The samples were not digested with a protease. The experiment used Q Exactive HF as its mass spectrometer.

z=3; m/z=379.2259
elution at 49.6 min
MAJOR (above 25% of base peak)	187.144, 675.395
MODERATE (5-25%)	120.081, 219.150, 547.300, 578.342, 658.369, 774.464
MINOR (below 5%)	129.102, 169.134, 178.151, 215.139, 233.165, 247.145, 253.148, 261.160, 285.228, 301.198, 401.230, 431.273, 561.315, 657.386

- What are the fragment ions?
  431.273: y3
578.342: y4
675.395: y5
774.464: y6
215.139: b2
129.102: y1-H2O
561.315: y4-NH3
658.369: y5-NH3
187.144: a2
219.150: int FV-CO
233.165: int LF-CO
247.145: int FV
261.160: int LF
401.230: int PFR
120.081: F immonium

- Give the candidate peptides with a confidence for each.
  - TLFVPFRQK [99%]

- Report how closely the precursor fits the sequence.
  Theoretical m/z 379.2256; mass error +0.8 ppm.